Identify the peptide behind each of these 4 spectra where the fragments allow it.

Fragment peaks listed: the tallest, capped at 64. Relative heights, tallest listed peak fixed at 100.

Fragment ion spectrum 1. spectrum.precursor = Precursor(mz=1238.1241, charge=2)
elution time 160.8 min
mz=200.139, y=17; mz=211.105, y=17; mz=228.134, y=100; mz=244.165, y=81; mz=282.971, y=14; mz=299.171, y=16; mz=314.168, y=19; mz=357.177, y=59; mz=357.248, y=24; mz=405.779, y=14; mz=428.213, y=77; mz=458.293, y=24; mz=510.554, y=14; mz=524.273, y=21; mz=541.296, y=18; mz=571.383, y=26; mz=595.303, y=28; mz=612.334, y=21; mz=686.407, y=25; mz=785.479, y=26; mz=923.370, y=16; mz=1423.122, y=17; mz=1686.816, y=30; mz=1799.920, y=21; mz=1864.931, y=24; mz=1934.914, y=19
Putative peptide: NLEALALDMM[Oxidation]ESEQVVDLTLPK [50%] / NLEALALDM[Oxidation]MESEQVVDLTLPK [45%]
Ion assignments, assuming the first:
200.139	a_2
211.105	b_2-NH3
228.134	b_2
244.165	y_2
314.168	int. LEA
357.177	b_3
357.248	y_3
428.213	b_4
458.293	y_4
524.273	b_5-NH3
541.296	b_5
571.383	y_5
595.303	b_6-NH3
612.334	b_6
686.407	y_6
785.479	y_7
1686.816	y_15-CH4SO

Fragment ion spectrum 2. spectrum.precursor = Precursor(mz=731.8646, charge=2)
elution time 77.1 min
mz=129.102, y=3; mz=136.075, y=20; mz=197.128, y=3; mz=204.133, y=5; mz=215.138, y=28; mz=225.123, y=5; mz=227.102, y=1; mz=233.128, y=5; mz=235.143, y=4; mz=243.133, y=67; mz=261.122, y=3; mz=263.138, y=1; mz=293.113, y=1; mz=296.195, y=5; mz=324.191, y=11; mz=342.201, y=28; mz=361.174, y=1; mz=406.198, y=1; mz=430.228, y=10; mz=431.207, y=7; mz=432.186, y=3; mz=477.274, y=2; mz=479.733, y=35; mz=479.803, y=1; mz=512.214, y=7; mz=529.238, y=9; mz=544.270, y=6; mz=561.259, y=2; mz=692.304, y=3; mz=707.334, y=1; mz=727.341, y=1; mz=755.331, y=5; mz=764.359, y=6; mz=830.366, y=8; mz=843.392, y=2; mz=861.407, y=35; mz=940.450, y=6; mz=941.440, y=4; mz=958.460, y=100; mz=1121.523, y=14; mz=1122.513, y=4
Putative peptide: ELVYPPGYNPEGK [99%]
Modified residues: none
Ion assignments:
129.102	y_1-H2O
136.075	Y immonium
204.133	y_2
215.138	a_2
225.123	b_2-H2O
227.102	int. PE
233.128	int. YP-CO
235.143	int. VY-CO
243.133	b_2
261.122	int. YP
263.138	int. VY
324.191	b_3-H2O
342.201	b_3
430.228	y_4
431.207	y_8 2+
432.186	int. PGYN
479.733	y_9 2+
529.238	int. PPGYN
544.270	y_5
707.334	y_6
764.359	y_7
843.392	y_8-H2O
861.407	y_8
940.450	y_9-H2O
941.440	y_9-NH3
958.460	y_9
1121.523	y_10

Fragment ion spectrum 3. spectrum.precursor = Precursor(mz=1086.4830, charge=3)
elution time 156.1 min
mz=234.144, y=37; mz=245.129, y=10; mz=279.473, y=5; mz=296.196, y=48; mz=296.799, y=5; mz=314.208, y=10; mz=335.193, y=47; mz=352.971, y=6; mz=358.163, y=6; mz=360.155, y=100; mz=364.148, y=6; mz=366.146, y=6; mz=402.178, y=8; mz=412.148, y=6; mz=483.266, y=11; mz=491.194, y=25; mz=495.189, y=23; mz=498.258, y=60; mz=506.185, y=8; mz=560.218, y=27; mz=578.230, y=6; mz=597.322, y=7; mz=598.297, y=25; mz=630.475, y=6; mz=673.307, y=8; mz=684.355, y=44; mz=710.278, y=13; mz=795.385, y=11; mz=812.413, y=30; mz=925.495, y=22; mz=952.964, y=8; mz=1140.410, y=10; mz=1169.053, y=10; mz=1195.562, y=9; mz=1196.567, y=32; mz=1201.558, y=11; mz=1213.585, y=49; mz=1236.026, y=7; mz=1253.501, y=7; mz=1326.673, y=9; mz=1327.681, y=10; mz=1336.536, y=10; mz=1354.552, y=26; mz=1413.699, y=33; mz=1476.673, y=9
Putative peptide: AM[Oxidation]FESQGEDELTPFDMSIQC[Carbamidomethyl]IQSVYTSK [99%]
Modified residues: oxidation on M2 and carbamidomethylation on C20
Ion assignments:
234.144	y_2
245.129	int. PF
335.193	y_3
360.155	int. PFD
364.148	int. FES
366.146	b_3
402.178	int. IQC[Carbamidomethyl]
491.194	int. PFDM
495.189	b_4
498.258	y_4
578.230	int. PFDMS
597.322	y_5
598.297	y_10-H2O 2+
684.355	y_6
710.278	b_6
795.385	y_7-NH3
812.413	y_7
925.495	y_8
1140.410	b_10
1195.562	y_10-H2O
1196.567	y_10-NH3
1213.585	y_10
1253.501	b_11
1326.673	y_11
1327.681	y_11 isotope
1336.536	b_12-H2O
1354.552	b_12
1413.699	y_12

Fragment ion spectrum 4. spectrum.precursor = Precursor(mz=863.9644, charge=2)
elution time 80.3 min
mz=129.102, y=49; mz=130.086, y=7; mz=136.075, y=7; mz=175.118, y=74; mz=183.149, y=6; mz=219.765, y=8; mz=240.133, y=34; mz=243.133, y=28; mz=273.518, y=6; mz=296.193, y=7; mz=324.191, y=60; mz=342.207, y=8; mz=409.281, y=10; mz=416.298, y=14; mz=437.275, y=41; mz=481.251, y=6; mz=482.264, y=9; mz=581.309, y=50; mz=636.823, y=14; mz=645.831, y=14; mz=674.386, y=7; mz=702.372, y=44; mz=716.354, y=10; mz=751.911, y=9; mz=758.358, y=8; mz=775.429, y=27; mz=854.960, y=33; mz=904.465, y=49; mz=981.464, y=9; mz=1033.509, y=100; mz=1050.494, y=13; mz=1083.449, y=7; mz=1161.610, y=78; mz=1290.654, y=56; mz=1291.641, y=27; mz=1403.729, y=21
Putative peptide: [Gln->pyro-Glu]-QIVLEKEETEELKR [99%]
Modified residues: cyclisation to pyroglutamate on the N-terminus
Ion assignments:
175.118	y_1
243.133	int. LE
296.193	a_3
324.191	b_3
409.281	a_4
416.298	y_3
437.275	b_4
581.309	y_9 2+
636.823	y_10-H2O 2+
645.831	y_10 2+
674.386	y_5
702.372	y_11 2+
751.911	y_12 2+
775.429	y_6
854.960	parent-H2O 2+
904.465	y_7
1033.509	y_8
1161.610	y_9
1290.654	y_10
1403.729	y_11

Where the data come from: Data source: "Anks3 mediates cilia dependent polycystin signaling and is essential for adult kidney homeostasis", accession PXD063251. The sample originates from Mus musculus. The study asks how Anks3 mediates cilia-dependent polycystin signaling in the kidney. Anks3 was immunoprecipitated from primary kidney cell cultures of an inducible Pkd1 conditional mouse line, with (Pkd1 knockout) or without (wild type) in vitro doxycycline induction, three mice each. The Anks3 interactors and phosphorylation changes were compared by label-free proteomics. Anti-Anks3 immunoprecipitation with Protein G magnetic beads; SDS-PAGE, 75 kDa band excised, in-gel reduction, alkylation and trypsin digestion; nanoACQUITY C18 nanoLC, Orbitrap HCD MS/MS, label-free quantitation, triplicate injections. Conditions of this sample: strain: Pkd1 flox/flox; Pax8rtTA; TetOCre; material: primary kidney cell culture; extract: anti-Anks3 immunoprecipitate, 75 kDa gel band. Proteins were digested with trypsin. Measured on Q Exactive Plus.